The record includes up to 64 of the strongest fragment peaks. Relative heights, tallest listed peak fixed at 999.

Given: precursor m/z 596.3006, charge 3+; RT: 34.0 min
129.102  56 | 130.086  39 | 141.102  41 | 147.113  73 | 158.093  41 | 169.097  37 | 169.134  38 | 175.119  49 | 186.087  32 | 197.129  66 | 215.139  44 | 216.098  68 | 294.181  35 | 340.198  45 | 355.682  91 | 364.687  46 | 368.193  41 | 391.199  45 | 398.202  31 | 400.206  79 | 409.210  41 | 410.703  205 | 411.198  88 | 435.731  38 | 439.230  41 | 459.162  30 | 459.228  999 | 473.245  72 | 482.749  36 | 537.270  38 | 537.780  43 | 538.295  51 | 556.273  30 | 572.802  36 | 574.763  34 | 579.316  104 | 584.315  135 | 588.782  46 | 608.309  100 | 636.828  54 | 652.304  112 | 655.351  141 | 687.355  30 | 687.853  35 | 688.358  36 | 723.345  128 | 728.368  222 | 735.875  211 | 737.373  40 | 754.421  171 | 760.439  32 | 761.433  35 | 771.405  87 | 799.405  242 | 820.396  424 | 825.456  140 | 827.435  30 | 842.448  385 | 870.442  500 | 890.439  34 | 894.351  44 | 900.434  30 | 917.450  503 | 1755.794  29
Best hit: RNTTPTGAAPPAGMTSTR (confidence 90%)
Molecular formula: C72H123N25O26S
Error: +0.4 ppm
Bond coverage: 8 of 17
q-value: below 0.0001
From protein: Microtubule-associated protein 4 (Map4, P27546)
Taxon: Mus musculus
Order not shown by the fragments: R1-T4, P5-G7, G13-T17
Marked peaks: int AP-CO at 141.102 | y1-NH3 at 158.093 | int AP at 169.097 | y1 at 175.119 | int NT at 216.098 | b7-H2O²⁺ at 355.682 | b7²⁺ at 364.687 | b8-H2O²⁺ at 391.199 | int PTGAA at 398.202 | b8²⁺ at 400.206 | y8²⁺ at 410.703 | y9²⁺ at 459.228 | b4 at 473.245 | y6 at 652.304 | y7 at 723.345 | b7 at 728.368 | a8 at 771.405 | b8 at 799.405 | y8 at 820.396 | a9 at 842.448 | b9 at 870.442 | y9 at 917.450

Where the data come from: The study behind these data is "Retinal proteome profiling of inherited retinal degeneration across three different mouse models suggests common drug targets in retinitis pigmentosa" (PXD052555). Sample from Mus musculus. Sample details: material: retina; genotype: Pde6b rd10 homozygous; health: retinitis pigmentosa model; time: postnatal day 38; setting: dark rearing to postnatal day 28, then cyclic light rearing for 9 days; sex: male. Proteins were digested with trypsin. Measured on Q Exactive (HCD).